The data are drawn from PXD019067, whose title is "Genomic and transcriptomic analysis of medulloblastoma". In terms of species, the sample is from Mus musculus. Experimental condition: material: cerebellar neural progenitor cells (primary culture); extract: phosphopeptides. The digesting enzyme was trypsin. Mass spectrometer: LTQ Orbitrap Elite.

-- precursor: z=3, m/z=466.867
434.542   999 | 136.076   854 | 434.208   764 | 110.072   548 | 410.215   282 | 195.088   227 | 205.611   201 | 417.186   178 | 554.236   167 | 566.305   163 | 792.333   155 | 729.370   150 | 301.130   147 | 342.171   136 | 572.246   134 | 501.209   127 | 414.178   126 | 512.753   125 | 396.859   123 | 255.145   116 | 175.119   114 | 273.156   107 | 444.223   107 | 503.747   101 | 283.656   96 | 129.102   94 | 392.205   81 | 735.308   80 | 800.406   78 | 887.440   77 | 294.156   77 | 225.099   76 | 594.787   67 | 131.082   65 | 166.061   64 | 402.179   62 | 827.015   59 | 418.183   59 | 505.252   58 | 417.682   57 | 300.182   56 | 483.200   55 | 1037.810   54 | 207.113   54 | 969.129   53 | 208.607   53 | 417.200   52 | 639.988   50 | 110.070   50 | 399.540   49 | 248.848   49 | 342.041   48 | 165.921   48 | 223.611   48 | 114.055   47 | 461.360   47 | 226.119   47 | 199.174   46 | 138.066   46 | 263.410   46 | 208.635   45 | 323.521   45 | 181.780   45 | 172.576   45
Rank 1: [Acetyl]-AYHSAYGVHGS[Phospho]K
Certainty: high, 99%
Share of listed intensity explained: 73% | Bonds covered: 6 of 11 | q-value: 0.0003 | Protein: Protein YIF1A (Yif1a, Q91XB7) | Location: 2-13 | Neutral mass: 1397.579 Da
Peak annotations:
434.542   999 (precursor-H3PO4+++ iso1) | 136.076   854 (imm(Y)) | 434.208   764 (precursor-H3PO4+++) | 110.072   548 (imm(H)) | 410.215   282 (y4-H3PO4) | 195.088   227 (int HG) | 205.611   201 (y4-H3PO4++) | 417.186   178 (unknown) | 554.236   167 (b5-H2O) | 566.305   163 (y6-H3PO4) | 792.333   155 (b7) | 729.370   150 (y7-H3PO4) | 301.130   147 (int YH) | 342.171   136 (unknown) | 572.246   134 (b5) | 501.209   127 (b4) | 414.178   126 (b3) | 512.753   125 (y10-H3PO4++) | 396.859   123 (unknown) | 255.145   116 (y5-H3PO4++) | 175.119   114 (unknown) | 273.156   107 (y3-H3PO4) | 444.223   107 (y9-H3PO4++) | 503.747   101 (unknown) | 283.656   96 (y6-H3PO4++) | 129.102   94 (y1-H2O) | 392.205   81 (unknown) | 735.308   80 (b6) | 800.406   78 (y8-H3PO4) | 887.440   77 (y9-H3PO4) | 294.156   77 (int GVH) | 225.099   76 (int HS) | 594.787   67 (unknown) | 131.082   65 (unknown) | 166.061   64 (unknown) | 402.179   62 (unknown) | 827.015   59 (unknown) | 418.183   59 (unknown) | 505.252   58 (unknown) | 417.682   57 (unknown) | 300.182   56 (unknown) | 483.200   55 (b4-H2O) | 1037.810   54 (unknown) | 207.113   54 (unknown) | 969.129   53 (unknown) | 208.607   53 (unknown) | 417.200   52 (unknown) | 639.988   50 (unknown) | 110.070   50 (unknown) | 399.540   49 (unknown) | 248.848   49 (unknown) | 342.041   48 (unknown) | 165.921   48 (unknown) | 223.611   48 (unknown) | 114.055   47 (b1) | 461.360   47 (unknown) | 226.119   47 (unknown) | 199.174   46 (unknown) | 138.066   46 (unknown) | 263.410   46 (unknown) | 208.635   45 (unknown) | 323.521   45 (unknown) | 181.780   45 (unknown) | 172.576   45 (unknown)